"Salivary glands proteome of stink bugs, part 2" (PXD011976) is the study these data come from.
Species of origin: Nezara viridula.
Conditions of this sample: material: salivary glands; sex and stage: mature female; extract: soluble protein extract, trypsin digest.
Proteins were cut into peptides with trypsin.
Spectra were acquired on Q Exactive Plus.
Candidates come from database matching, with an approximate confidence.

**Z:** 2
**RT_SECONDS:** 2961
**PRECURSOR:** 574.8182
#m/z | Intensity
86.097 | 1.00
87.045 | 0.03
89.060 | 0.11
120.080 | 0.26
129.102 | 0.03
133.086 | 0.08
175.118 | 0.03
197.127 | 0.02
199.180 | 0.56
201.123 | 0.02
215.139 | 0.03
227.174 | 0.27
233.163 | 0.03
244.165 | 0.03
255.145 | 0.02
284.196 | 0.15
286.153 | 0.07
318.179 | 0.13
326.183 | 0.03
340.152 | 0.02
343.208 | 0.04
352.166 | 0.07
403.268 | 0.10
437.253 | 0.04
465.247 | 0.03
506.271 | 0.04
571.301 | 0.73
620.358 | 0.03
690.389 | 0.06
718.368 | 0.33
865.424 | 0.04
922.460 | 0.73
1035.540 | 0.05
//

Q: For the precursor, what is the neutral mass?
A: Subtract 1.00728 from the m/z and multiply the result by 2: 1147.622 Da.

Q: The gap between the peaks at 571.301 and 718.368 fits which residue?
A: The step is 147.067; phenylalanine (F) has residue mass 147.068 and matches it.

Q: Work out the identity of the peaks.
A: y1 175.118 | y3 343.208 | y5 571.301 | y5²⁺ 286.153 | y6 718.368 | y8 922.460 | y9 1035.540 | b2 227.174 | b3 284.196 | y3-NH3 326.183 | a2 199.180 | internal LGF 318.179 | internal GFF 352.166 | internal LGFF 465.247 | imm L/I 86.097 | imm F 120.080

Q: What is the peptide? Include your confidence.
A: ILGFFPMPAR
Conf.: confident, 99%
Not ruled out: n/a

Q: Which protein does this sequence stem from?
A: UDP-glucuronosyltransferase (NEZAVI_LOCUS899, A0A9P0DWW4), residues 23 to 32.